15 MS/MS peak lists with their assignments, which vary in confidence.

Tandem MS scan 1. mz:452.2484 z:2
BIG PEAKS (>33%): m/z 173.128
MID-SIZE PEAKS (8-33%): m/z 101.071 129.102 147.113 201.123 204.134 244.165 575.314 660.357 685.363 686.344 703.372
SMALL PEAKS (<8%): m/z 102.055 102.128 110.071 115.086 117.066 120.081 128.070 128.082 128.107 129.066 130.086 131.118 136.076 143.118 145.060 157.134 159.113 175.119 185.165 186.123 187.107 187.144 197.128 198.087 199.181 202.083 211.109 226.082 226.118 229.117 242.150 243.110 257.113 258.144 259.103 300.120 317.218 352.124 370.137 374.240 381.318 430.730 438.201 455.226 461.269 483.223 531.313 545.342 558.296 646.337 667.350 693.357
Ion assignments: 101.071 Imm-Q; 117.066 internal-SG-CO; 129.102 y1-H2O; 130.086 y1-NH3; 145.060 internal-SG; 147.113 y1; 173.128 a2; 186.123 y2-H2O; 187.107 y2-NH3; 201.123 b2; 202.083 internal-NS; 204.134 y2; 242.150 internal-LQ; 243.110 internal-QN; 258.144 internal-SGL; 259.103 internal-NSG; 317.218 y3; 374.240 y4; 461.269 y5; 575.314 y6; 685.363 y7-H2O; 686.344 y7-NH3; 703.372 y7
Rank 1: SLQNSGLGK, probability 0.99
Molecular formula: C37H66N12O14; Backbone bonds with an ion: 7 of 8; Source protein: protein-arginine deiminase (padi2, A0A8M2BJD0); Organism: Danio rerio; Stretches of unproven order: S1-L2

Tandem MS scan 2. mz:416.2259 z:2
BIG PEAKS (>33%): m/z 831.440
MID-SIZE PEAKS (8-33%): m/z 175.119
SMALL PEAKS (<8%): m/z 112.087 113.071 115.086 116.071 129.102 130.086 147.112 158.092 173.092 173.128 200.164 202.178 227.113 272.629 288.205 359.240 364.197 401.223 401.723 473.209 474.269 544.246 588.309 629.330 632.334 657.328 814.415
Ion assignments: 112.087 Imm-R-NH3; 158.092 y1-NH3; 175.119 y1; 227.113 b2-NH3; 272.629 b5 2+; 288.205 y2; 359.240 y3; 364.197 y6-NH3 2+; 473.209 b4; 474.269 y4; 544.246 b5; 588.309 y5; 657.328 b6; 831.440 precursor
Rank 1: SRNDALR, probability 0.98
Molecular formula: C32H58N14O12; Backbone bonds with an ion: 5 of 6; Stretches of unproven order: S1-R2

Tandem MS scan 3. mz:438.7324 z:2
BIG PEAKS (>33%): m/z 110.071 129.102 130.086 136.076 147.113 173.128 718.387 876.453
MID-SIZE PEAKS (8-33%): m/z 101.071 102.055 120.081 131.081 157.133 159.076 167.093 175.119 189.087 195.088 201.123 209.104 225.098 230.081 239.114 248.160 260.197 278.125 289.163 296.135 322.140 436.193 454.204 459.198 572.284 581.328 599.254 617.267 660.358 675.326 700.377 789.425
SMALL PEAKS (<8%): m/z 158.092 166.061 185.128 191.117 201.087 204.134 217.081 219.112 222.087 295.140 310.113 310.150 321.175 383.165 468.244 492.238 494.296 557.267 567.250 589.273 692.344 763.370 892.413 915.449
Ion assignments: 110.071 Imm-H; 129.102 y1-H2O; 130.086 y1-NH3; 131.081 a2; 136.076 Imm-Y; 147.113 y1; 159.076 b2; 209.104 internal-AH; 225.098 internal-HS; 260.197 y2; 278.125 b3-H2O; 296.135 b3; 322.140 internal-SAY; 383.165 b4; 436.193 b5-H2O; 454.204 b5; 459.198 internal-HSAY; 494.296 y4; 581.328 y5; 589.273 a6; 599.254 b6-H2O; 617.267 b6; 700.377 y6-H2O; 718.387 y6; 789.425 y7; 876.453 precursor
Rank 1: SAHSAYLK, probability 0.99
Molecular formula: C39H61N11O12; Backbone bonds with an ion: 7 of 7; Stretches of unproven order: none

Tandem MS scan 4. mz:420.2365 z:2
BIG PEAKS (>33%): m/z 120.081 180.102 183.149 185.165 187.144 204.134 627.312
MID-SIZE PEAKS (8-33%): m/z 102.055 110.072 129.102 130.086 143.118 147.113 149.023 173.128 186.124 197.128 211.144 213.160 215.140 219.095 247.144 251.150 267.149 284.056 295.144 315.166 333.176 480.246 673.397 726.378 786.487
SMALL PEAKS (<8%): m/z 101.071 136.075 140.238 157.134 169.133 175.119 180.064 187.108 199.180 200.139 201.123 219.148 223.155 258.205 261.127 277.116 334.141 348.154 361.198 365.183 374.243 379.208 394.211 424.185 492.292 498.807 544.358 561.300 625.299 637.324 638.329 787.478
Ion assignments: 102.055 Imm-E; 120.081 Imm-F; 129.102 y1-H2O; 130.086 y1-NH3; 147.113 y1; 185.165 a2; 186.124 y2-H2O; 187.108 y2-NH3; 204.134 y2; 213.160 b2; 219.148 internal-VF-CO; 247.144 internal-VF; 267.149 internal-FF-CO; 277.116 internal-FE; 295.144 internal-FF; 315.166 y3-H2O; 333.176 y3; 334.141 internal-FEG; 394.211 internal-VFF; 424.185 internal-FFE; 480.246 y4; 627.312 y5; 726.378 y6
Rank 1: IVFFEGK, probability 0.99
Molecular formula: C42H62N8O10; Backbone bonds with an ion: 6 of 6; Stretches of unproven order: none

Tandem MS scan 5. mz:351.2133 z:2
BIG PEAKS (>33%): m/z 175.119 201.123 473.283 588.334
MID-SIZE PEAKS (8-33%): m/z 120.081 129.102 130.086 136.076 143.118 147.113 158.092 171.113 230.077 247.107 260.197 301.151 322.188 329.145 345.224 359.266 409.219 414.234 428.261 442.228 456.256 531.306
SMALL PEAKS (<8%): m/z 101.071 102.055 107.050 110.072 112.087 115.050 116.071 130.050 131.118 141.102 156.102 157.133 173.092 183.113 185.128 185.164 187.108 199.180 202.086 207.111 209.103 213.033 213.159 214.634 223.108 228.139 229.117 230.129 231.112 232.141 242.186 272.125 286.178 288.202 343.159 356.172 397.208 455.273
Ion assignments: 129.102 y1-H2O; 130.086 y1-NH3; 143.118 a2; 147.113 y1; 171.113 b2; 228.139 b3; 230.077 internal-GGD; 242.186 y2-H2O; 260.197 y2; 272.125 internal-GDV; 329.145 internal-GGDV; 343.159 b4; 359.266 y3; 414.234 a5; 442.228 b5; 531.306 y5; 588.334 y6
Rank 1: IGGDVLK, probability 0.95
Molecular formula: C31H56N8O10; Backbone bonds with an ion: 6 of 6; Source protein: Adenylyl cyclase-associated protein (cap1, Q6YBS2); Organism: Danio rerio; Stretches of unproven order: none

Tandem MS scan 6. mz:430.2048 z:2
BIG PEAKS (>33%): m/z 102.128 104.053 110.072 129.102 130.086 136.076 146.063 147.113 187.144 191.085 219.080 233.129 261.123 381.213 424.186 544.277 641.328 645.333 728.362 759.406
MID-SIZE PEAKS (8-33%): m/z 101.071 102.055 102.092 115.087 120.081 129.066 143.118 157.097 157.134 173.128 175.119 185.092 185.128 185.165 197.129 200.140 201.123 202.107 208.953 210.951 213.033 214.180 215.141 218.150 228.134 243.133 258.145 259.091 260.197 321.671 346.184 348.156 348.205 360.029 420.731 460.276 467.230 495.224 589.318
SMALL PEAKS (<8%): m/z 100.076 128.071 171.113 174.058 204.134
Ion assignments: 104.053 Imm-M; 129.102 y1-H2O; 130.086 y1-NH3; 136.076 Imm-Y; 147.113 y1; 191.085 a2; 200.140 y2-H2O; 201.123 y2-NH3; 218.150 y2; 219.080 b2; 348.156 internal-SPY; 381.213 y3; 424.186 internal-PYY; 495.224 internal-PYYA; 544.277 y4; 641.328 y5; 728.362 y6
Rank 1: MSPYYAK, probability 0.99
Molecular formula: C40H58N8O11S; Backbone bonds with an ion: 6 of 6; Source protein: 6.8 kDa mitochondrial proteolipid-like (atp5mj, B3DFK4); Organism: Danio rerio; Stretches of unproven order: none

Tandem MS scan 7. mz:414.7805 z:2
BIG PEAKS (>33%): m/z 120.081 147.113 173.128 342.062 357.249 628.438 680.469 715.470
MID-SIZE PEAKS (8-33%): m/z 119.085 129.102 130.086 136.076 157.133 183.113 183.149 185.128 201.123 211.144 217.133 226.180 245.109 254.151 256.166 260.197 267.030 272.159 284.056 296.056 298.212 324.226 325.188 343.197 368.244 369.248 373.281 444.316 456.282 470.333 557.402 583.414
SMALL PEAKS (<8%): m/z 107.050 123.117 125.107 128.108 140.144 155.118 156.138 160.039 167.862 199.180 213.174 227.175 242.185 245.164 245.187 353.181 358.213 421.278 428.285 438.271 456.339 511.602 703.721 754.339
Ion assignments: 129.102 y1-H2O; 130.086 y1-NH3; 147.113 y1; 173.128 a2; 183.113 b2-H2O; 201.123 b2; 242.185 y2-H2O; 254.151 b3-H2O; 256.166 internal-ALA; 260.197 y2; 272.159 b3; 298.212 internal-LAL; 343.197 internal-SALA; 369.248 internal-ALAL; 373.281 y3; 428.285 a5; 438.271 b5-H2O; 444.316 y4; 456.282 b5; 557.402 y5; 628.438 y6; 715.470 y7
Rank 1: LSALALLK, probability 0.99
Molecular formula: C39H73N9O10; Backbone bonds with an ion: 7 of 7; Source protein: COP9 signalosome complex subunit 5 (cops5, Q6PC30); Organism: Danio rerio; Stretches of unproven order: none

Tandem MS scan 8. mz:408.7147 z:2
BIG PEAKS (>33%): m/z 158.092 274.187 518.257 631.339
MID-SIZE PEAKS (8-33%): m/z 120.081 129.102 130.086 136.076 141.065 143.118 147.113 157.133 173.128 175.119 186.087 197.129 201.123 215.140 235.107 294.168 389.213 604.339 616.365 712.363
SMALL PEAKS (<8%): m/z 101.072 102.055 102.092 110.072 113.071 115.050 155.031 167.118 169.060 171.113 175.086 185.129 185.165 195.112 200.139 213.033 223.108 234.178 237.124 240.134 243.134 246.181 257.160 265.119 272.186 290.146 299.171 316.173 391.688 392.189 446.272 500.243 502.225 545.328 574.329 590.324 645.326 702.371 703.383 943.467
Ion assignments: 102.055 Imm-E; 157.133 internal-AL-CO; 158.092 a2; 169.060 b2-NH3; 175.119 y1; 185.129 internal-AL; 186.087 b2; 215.140 internal-LE-CO; 243.134 internal-LE; 257.160 y2-NH3; 274.187 y2; 299.171 b3; 316.173 y5 2+; 389.213 y3; 500.243 y4-H2O; 518.257 y4; 631.339 y5; 702.371 y6
Rank 1: NALEDVR, probability 0.99
Molecular formula: C33H57N11O13; Backbone bonds with an ion: 6 of 6; Source protein: Epiphycan (epyc, B0S5X0); Organism: Danio rerio; Stretches of unproven order: none

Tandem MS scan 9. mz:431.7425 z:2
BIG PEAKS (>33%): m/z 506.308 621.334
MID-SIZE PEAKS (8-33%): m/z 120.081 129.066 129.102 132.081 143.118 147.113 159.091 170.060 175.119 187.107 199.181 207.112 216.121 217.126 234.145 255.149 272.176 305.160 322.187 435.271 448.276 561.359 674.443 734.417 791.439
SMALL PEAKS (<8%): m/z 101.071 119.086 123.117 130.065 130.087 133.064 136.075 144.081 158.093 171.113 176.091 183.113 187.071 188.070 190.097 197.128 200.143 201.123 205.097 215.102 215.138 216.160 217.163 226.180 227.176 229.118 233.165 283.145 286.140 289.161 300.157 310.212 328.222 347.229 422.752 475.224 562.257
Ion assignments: 101.071 a2; 120.081 Imm-F; 129.066 b2; 143.118 internal-GL-CO; 158.093 y1-NH3; 171.113 internal-GL; 175.119 y1; 187.071 internal-DA; 201.123 internal-LD-CO; 229.118 internal-LD; 286.140 internal-GLD; 300.157 internal-LDA; 305.160 y2-NH3; 322.187 y2; 435.271 y3; 506.308 y4; 621.334 y5; 734.417 y6; 791.439 y7
Rank 1: AGLDALFR, probability 0.99
Molecular formula: C39H63N11O11; Backbone bonds with an ion: 7 of 7; Source protein: 26S proteasome non-ATPase regulatory subunit 5 (psmd5, F1QU35); Organism: Danio rerio; Stretches of unproven order: none

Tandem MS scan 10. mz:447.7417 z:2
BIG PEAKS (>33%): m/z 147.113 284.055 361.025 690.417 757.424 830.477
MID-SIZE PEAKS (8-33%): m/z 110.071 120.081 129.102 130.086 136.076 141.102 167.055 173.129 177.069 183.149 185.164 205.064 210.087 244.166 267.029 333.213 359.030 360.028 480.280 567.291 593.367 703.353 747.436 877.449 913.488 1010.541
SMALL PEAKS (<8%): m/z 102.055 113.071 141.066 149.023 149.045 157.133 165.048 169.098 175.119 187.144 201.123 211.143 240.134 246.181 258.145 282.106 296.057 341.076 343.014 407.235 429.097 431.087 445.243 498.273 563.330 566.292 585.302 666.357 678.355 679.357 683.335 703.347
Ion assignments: 120.081 Imm-F; 129.102 y1-H2O; 130.086 y1-NH3; 141.066 b2-CH4SO; 147.113 y1; 177.069 a2; 205.064 b2; 246.181 y2; 333.213 y3; 445.243 internal-PLFS; 480.280 y4; 498.273 b5-CH4SO; 585.302 b6-CH4SO; 593.367 y5; 690.417 y6; 747.436 y7
Rank 1: M(ox)GPLFSVK, probability 0.99
Molecular formula: C41H67N9O11S; Backbone bonds with an ion: 7 of 7; Source protein: Serrate RNA effector molecule homolog (srrt, Q66I22); Organism: Danio rerio; Stretches of unproven order: none

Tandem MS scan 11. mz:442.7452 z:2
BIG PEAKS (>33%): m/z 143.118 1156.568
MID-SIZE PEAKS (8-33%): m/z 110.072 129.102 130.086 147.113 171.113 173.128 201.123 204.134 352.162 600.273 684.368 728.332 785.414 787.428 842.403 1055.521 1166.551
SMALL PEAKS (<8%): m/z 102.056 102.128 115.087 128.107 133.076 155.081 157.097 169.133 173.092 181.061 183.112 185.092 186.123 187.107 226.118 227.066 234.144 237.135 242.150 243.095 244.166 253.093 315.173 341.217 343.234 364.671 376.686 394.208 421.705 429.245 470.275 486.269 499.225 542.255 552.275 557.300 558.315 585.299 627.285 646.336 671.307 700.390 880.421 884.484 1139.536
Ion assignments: 110.072 Imm-H; 129.102 y1-H2O; 130.086 y1-NH3; 147.113 y1; 173.128 a2; 183.112 b2-H2O; 201.123 b2; 234.144 y2; 352.162 internal-VDH; 470.275 y4; 552.275 b5; 585.299 y5; 684.368 y6; 785.414 y7; 884.484 precursor
Rank 1: VTVDHVSK, probability 0.99
Molecular formula: C38H65N11O13; Backbone bonds with an ion: 7 of 7; Source protein: Epiplakin isoform X1 (eppk1, A0AC58HX54); Organism: Danio rerio; Stretches of unproven order: none

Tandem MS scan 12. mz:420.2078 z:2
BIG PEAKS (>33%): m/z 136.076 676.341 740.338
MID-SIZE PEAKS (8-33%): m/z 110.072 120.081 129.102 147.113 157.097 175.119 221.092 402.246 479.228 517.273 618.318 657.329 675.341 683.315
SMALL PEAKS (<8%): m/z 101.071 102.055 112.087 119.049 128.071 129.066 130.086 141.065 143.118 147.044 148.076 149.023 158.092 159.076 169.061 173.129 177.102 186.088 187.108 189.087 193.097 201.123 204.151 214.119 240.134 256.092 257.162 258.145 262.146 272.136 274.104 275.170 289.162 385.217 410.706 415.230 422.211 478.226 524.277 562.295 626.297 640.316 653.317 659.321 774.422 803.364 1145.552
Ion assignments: 101.071 Imm-Q; 120.081 Imm-F; 129.102 a2; 130.086 y1-NH3; 147.113 y1; 157.097 b2; 214.119 b3; 257.162 y2-H2O; 258.145 y2-NH3; 275.170 y2; 415.230 y4-CH4SO; 422.211 y3; 479.228 y4; 562.295 y5-CH4SO; 626.297 y5; 676.341 y7-CH4SO; 683.315 y6; 740.338 y7
Rank 1: VGGFGM(ox)QK, probability 0.99
Molecular formula: C36H58N10O11S; Backbone bonds with an ion: 7 of 7; Source protein: THO complex subunit 4 (alyref, A7MBY2); Organism: Danio rerio; Stretches of unproven order: none

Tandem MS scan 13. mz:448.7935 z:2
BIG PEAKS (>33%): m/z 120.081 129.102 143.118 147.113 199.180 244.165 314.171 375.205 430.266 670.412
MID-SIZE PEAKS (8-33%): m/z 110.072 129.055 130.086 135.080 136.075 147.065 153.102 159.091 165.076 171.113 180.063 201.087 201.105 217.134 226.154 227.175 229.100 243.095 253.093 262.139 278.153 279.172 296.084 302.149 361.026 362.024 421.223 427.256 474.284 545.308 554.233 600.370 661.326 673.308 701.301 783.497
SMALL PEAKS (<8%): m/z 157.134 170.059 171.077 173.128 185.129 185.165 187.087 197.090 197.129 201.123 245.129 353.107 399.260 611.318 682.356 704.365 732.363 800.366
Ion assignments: 129.102 y1-H2O; 130.086 y1-NH3; 147.113 y1; 199.180 a2; 226.154 y2-H2O; 227.175 b2; 244.165 y2; 314.171 internal-LAE; 399.260 a4; 427.256 b4; 670.412 y6; 783.497 y7
Rank 1: LLAELIPK, probability 0.98
Molecular formula: C43H77N9O11; Backbone bonds with an ion: 5 of 7; Source protein: Aldehyde dehydrogenase (aldh3b1, Q7ZU10); Organism: Danio rerio; Stretches of unproven order: A3-E4

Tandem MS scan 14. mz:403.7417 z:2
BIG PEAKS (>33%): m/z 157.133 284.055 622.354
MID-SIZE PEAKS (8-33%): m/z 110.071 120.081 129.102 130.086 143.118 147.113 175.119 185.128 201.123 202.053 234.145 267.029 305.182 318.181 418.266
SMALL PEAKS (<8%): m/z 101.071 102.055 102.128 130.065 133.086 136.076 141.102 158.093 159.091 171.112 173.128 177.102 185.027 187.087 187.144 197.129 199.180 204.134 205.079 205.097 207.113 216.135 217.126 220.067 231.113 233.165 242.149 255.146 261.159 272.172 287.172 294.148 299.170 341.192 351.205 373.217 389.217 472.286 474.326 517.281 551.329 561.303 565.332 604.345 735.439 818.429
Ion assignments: 120.081 Imm-F; 129.102 y1-H2O; 130.086 y1-NH3; 143.118 internal-LG-CO; 147.113 y1; 157.133 a2; 171.112 internal-LG; 177.102 internal-GF-CO; 185.128 b2; 201.123 y4-NH3 2+; 205.097 internal-GF; 216.135 y2-H2O; 233.165 internal-FI-CO; 234.145 y2; 242.149 b3; 261.159 internal-FI; 287.172 y3-H2O; 305.182 y3; 318.181 internal-LGF; 389.217 b4; 418.266 y4; 565.332 y5; 604.345 y6-H2O; 622.354 y6; 735.439 y7
Rank 1: ALGFIASK, probability 0.99
Molecular formula: C38H63N9O10; Backbone bonds with an ion: 7 of 7; Source protein: Alpha-actinin-1 isoform X6 (actn1, A0AB32T375); Organism: Danio rerio; Stretches of unproven order: none

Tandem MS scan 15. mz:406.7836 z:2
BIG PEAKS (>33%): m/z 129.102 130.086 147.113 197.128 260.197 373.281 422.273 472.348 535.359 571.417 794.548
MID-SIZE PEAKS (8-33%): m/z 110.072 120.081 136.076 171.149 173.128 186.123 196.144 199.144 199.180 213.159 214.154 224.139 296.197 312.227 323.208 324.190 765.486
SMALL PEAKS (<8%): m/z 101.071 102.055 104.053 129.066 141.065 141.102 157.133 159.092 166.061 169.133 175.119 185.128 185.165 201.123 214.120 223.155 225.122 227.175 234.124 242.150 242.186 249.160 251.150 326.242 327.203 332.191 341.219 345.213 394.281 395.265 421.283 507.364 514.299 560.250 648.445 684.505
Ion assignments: 101.071 a1; 129.102 y1-H2O; 130.086 y1-NH3; 147.113 y1; 171.149 internal-VV-CO; 185.165 internal-IV-CO; 199.144 internal-VV; 199.180 internal-LI-CO; 213.159 internal-IV; 214.154 a2; 224.139 b2-H2O; 225.122 b2-NH3; 227.175 internal-LI; 242.150 b2; 242.186 y2-H2O; 260.197 y2; 312.227 internal-IVV; 323.208 b3-H2O; 324.190 b3-NH3; 326.242 internal-VLI; 341.219 b3; 373.281 y3; 422.273 b4-H2O; 472.348 y4; 535.359 b5-H2O; 571.417 y5; 648.445 b6-H2O; 684.505 y6
Rank 1: QIVVLIK, probability 0.80 / QLVVLLK, probability 0.20
The I/L forms fit the peaks equally well.

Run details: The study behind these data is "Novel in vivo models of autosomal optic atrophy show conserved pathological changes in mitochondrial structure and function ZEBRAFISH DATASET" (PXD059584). The origin of the sample is Danio rerio. 25 larval heads lysed in LYSE buffer with beads and sonication; iST kit (PreOmics) digestion; C18 nano-LC (Ultimate 3000 RSLCnano) on Q Exactive, HCD; MaxQuant label-free quantification. Experimental condition: material: larval heads. Protease for the digest: trypsin. Source instrument: Q Exactive. Charge deconvolution was applied to those fragments whose charge was readable.